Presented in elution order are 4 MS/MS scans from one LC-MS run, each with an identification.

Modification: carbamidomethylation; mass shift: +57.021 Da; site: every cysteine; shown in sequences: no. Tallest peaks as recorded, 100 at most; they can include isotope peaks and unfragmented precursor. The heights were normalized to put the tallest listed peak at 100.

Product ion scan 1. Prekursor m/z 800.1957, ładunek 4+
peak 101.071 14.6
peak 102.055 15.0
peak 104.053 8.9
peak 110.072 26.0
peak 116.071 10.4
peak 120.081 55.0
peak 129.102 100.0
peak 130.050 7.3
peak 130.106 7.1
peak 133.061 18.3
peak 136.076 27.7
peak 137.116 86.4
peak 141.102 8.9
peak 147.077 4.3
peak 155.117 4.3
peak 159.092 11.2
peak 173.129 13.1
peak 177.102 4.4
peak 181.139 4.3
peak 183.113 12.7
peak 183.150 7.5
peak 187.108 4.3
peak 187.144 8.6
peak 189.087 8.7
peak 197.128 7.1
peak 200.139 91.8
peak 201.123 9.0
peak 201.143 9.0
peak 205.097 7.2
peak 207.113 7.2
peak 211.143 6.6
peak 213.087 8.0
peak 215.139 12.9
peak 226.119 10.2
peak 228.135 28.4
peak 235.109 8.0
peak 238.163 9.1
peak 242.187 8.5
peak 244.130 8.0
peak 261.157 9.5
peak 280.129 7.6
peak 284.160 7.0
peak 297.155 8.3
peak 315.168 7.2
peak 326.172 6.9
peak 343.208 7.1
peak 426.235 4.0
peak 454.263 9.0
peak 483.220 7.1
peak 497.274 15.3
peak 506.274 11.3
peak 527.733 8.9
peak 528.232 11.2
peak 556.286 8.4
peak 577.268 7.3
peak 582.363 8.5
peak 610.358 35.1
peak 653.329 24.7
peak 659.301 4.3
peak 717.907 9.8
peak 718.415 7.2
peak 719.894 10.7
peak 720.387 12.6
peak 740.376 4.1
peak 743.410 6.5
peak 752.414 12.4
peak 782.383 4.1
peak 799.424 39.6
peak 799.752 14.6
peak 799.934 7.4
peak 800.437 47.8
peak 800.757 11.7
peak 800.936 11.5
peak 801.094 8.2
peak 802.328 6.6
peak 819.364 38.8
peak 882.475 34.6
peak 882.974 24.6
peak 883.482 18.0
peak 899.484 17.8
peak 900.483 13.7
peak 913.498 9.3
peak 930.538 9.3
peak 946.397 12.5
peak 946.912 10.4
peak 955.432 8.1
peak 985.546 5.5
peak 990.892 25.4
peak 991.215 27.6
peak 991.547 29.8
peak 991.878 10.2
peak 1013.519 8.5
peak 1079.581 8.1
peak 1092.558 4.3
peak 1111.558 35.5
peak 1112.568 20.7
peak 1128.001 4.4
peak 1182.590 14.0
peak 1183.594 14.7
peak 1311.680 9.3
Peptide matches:
- NISFNDKKFVIKPIDKKAPDFVFYAPR	0.90
Chemical formula: C153H233N37O38
Precursor mass error: +3.1 ppm
Explained intensity: 37%
Peak annotations:
* 200.139 = a2
* 120.081 = imm F
* 1111.558 = y9
* 882.475 = y15++
* 228.135 = b2
* 136.076 = imm Y
* 990.892 = y25+++
* 653.329 = y5
* 882.974 = y15++ isotope
* 1112.568 = y9 isotope
* 883.482 = y15++ 2nd isotope
* 899.484 = y7
* 1183.594 = y10 isotope
* 1182.590 = y10
* 900.483 = y7 isotope
* 752.414 = y6
* 506.274 = y4
* 719.894 = y12++
* 717.907 = b12++
* 454.263 = int(KPID)
* 201.143 = a2 isotope
* 582.363 = int(PIDKK)
* 556.286 = y9++
* 297.155 = b3-H2O
* 315.168 = b3
* 718.415 = b12++ isotope
* 343.208 = y3
* 326.172 = int(PID)
* 743.410 = y25++++

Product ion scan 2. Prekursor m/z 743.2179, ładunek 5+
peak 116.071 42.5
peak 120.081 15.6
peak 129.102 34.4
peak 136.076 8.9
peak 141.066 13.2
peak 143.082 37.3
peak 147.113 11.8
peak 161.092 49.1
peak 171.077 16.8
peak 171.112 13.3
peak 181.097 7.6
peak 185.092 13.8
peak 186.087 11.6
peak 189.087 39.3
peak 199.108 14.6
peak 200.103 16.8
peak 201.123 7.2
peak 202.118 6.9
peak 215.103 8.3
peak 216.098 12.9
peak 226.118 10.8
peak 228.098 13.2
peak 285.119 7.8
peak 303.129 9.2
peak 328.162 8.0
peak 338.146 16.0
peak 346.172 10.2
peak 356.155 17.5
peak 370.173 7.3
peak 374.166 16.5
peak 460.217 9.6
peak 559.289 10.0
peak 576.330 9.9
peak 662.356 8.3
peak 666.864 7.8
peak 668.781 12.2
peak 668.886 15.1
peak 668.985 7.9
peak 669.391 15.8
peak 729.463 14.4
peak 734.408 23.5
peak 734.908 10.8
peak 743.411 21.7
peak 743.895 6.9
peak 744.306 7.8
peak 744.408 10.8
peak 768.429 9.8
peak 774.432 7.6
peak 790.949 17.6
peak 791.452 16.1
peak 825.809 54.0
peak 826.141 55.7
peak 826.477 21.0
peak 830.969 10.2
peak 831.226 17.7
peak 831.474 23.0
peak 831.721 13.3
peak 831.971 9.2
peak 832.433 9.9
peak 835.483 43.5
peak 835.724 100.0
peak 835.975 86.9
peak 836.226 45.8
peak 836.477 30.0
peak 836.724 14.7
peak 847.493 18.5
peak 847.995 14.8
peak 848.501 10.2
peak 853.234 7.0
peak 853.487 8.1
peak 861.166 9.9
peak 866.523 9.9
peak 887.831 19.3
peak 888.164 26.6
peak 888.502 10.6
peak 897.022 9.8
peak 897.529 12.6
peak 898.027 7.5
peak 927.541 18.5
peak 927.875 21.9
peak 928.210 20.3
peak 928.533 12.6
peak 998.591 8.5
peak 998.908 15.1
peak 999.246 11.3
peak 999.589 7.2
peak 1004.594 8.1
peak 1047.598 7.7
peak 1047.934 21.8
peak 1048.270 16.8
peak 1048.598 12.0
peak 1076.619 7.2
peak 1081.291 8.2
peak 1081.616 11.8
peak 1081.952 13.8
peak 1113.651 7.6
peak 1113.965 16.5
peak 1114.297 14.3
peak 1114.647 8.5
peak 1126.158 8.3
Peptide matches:
- STGGAPTFNVTVTKTDKTLVLLMGKEGVHGGLINKK	0.99
Chemical formula: C164H279N45O50S
Precursor mass error: +3.7 ppm
Explained intensity: 39%
Peak annotations:
* 161.092 = a2
* 189.087 = b2
* 129.102 = y1-H2O
* 734.408 = y14++
* 927.875 = y26+++ isotope
* 1047.934 = y29+++ isotope
* 928.210 = y26+++ 2nd isotope
* 927.541 = y26+++
* 847.493 = y16++
* 790.949 = y15++
* 356.155 = b5-H2O
* 171.077 = b2-H2O
* 1048.270 = y29+++ 2nd isotope
* 374.166 = b5
* 791.452 = y15++ isotope
* 669.391 = y13++ isotope
* 120.081 = imm F
* 668.886 = y13++
* 847.995 = y16++ isotope
* 729.463 = y7
* 1081.952 = y30+++ 2nd isotope
* 228.098 = b3-H2O
* 216.098 = int(TGG)
* 897.529 = y17++ isotope
* 1048.598 = y29+++ 3rd isotope
* 1081.616 = y30+++ isotope
* 147.113 = y1
* 186.087 = int(GGA)
* 226.118 = int(GAP)
* 734.908 = y14++ isotope
* 346.172 = a5
* 848.501 = y16++ 2nd isotope
* 559.289 = int(PTFNV)
* 866.523 = y8
* 576.330 = y11++
* 897.022 = y17++
* 460.217 = int(PTFN)
* 303.129 = b4
* 998.591 = y28+++
* 1081.291 = y30+++
* 285.119 = b4-H2O
* 1047.598 = y29+++
* 898.027 = y17++ 2nd isotope

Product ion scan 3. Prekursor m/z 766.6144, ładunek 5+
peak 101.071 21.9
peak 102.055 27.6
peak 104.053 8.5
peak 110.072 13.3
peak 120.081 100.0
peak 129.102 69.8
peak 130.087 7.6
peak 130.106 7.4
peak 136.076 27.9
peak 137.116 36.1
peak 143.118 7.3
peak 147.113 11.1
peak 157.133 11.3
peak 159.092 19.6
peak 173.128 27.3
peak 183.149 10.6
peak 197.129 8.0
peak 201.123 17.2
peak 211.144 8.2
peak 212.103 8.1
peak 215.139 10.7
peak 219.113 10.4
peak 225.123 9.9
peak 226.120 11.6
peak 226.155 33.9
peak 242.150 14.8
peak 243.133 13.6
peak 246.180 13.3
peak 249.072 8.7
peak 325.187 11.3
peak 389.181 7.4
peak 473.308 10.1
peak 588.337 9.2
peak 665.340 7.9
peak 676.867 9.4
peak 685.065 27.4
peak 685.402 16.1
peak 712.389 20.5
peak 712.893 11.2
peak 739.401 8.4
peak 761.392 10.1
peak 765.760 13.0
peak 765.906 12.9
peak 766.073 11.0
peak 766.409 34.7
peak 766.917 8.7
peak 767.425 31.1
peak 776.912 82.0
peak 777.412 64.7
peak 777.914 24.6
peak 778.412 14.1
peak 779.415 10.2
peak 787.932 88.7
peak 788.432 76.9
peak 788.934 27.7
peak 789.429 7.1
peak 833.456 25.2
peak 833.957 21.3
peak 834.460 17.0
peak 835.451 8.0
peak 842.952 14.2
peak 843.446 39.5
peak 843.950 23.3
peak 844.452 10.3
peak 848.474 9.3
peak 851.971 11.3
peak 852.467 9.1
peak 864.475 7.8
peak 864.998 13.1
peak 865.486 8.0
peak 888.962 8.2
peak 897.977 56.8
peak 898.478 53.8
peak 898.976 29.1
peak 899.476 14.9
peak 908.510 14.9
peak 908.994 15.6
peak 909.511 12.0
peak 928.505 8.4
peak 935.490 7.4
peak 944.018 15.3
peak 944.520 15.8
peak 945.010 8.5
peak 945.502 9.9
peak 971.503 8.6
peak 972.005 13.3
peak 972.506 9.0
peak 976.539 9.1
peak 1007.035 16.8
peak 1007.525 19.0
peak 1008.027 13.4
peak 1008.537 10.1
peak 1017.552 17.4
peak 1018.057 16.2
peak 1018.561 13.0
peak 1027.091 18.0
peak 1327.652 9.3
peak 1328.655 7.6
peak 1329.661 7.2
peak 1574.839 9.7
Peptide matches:
- PKPINVRVTTMDAELEFAIQPNTTGKQLFDQVVK via the M+1 peak	0.90
Chemical formula: C171H279N45O52S
Explained intensity: 76%
Peak annotations:
* 120.081 = imm F
* 787.932 = y14++
* 776.912 = b14++
* 788.432 = y14++ isotope
* 129.102 = y1-H2O
* 777.412 = b14++ isotope
* 897.977 = b16++
* 898.478 = b16++ isotope
* 843.446 = y15-NH3++
* 766.409 = precursor^5
* 226.155 = b2
* 898.976 = b16++ 2nd isotope
* 788.934 = y14++ 2nd isotope
* 102.055 = imm E
* 173.128 = y3++
* 833.456 = b15++
* 777.914 = b14++ 2nd isotope
* 843.950 = y15-NH3++ isotope
* 101.071 = imm Q
* 833.957 = b15++ isotope
* 712.389 = b13++
* 1017.552 = y18++
* 201.123 = int(VT)
* 834.460 = b15++ 2nd isotope
* 1007.035 = b18++
* 1018.057 = y18++ isotope
* 944.520 = y17++ isotope
* 944.018 = y17++
* 908.510 = y16++
* 899.476 = b16++ 3rd isotope
* 242.150 = int(IQ)
* 842.952 = y15-H2O++
* 778.412 = b14++ 3rd isotope
* 243.133 = int(EL)
* 972.005 = b17++ isotope
* 246.180 = y2
* 1018.561 = y18++ 2nd isotope
* 226.120 = int(QP)
* 851.971 = y15++
* 325.187 = int(PIN)
* 712.893 = b13++ isotope
* 147.113 = y1
* 215.139 = int(EL-CO)
* 183.149 = int(PI-CO)
* 219.113 = int(FA)
* 844.452 = y15-NH3++ 2nd isotope
* 473.308 = y4
* 225.123 = int(EL-H2O)
* 1574.839 = y14
* 676.867 = b12++
* 848.474 = y7
* 588.337 = y5
* 852.467 = y15++ isotope
* 976.539 = y8
* 972.506 = b17++ 2nd isotope
* 971.503 = b17++
* 104.053 = imm M
* 739.401 = y13++
* 211.144 = int(PI)
* 888.962 = b16-H2O++
* 212.103 = int(PN)
* 130.087 = y1-NH3
* 130.106 = y1-H2O isotope
* 935.490 = y17-NH3++
* 789.429 = y14++ 3rd isotope

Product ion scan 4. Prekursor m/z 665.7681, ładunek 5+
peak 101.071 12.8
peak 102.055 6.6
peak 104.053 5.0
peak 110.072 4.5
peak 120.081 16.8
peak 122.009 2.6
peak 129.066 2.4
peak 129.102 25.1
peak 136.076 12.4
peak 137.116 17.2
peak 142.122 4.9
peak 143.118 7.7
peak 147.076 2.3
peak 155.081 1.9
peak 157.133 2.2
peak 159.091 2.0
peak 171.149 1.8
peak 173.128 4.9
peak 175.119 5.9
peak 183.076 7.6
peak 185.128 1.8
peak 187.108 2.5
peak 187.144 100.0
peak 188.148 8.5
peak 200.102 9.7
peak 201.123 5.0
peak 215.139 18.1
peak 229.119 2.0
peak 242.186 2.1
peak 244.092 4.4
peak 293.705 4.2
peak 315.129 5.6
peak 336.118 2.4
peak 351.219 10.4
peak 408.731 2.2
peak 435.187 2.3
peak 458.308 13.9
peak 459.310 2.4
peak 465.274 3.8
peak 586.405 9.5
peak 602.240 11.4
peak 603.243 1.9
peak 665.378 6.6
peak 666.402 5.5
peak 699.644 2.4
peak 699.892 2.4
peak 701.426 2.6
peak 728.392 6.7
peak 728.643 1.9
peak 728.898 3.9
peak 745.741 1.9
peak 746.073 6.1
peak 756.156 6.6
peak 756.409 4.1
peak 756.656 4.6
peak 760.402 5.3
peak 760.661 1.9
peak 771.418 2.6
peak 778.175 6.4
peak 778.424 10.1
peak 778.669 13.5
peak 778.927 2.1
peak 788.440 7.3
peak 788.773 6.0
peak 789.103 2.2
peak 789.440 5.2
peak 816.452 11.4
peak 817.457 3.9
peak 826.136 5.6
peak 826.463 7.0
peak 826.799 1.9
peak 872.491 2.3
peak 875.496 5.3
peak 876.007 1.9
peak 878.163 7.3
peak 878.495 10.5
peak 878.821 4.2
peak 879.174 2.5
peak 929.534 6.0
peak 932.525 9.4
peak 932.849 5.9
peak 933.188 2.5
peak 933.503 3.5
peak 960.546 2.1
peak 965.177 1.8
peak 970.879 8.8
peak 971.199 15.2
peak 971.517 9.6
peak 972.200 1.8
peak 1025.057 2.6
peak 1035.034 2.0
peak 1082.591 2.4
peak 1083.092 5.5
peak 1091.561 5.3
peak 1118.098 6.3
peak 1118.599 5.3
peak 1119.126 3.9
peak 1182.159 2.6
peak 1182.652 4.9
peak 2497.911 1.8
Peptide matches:
- TIAQDYGVLKADEGISFRGLFIIDDKGILR via the M+1 peak	0.90
Chemical formula: C151H243N39O45
Explained intensity: 62%
Peak annotations:
* 187.144 = a2
* 215.139 = b2
* 120.081 = imm F
* 458.308 = y4
* 101.071 = imm Q
* 136.076 = imm Y
* 816.452 = y7
* 878.495 = y24+++ isotope
* 351.219 = y6++
* 200.102 = int(AQ)
* 586.405 = y5
* 932.525 = y25+++
* 970.879 = y26+++
* 188.148 = a2 isotope
* 878.163 = y24+++
* 788.440 = y21+++
* 826.463 = y22+++ isotope
* 102.055 = imm E
* 1118.098 = y20++
* 746.073 = y20+++ isotope
* 788.773 = y21+++ isotope
* 929.534 = y8
* 175.119 = y1
* 315.129 = int(AQD)
* 826.136 = y22+++
* 1083.092 = y19++ isotope
* 875.496 = y15++
* 1118.599 = y20++ isotope
* 789.440 = y21+++ 3rd isotope
* 201.123 = int(IS)
* 173.128 = int(IS-CO)
* 1182.652 = y21++ isotope
* 244.092 = int(QD)
* 293.705 = y5++
* 817.457 = y7 isotope
* 465.274 = y8++
* 1025.057 = y18++
* 701.426 = y6
* 1182.159 = y21++
* 459.310 = y4 isotope
* 336.118 = int(DYG)
* 1082.591 = y19++
* 435.187 = int(DYGV)
* 408.731 = y7++
* 789.103 = y21+++ 2nd isotope
* 157.133 = int(IA-CO)
* 242.186 = int(LK)
* 960.546 = y17++
* 229.119 = int(ID)
* 745.741 = y20+++
* 826.799 = y22+++ 2nd isotope
* 185.128 = int(IA)

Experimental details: Sample organism: Homo sapiens. Experimental condition: strain: MCF-7; material: cell lysate; method: SILAC, Q Exactive; silac pair: MCF-7 vs MCF-7 control. Digestion enzyme: trypsin. The fragments were produced by HCD.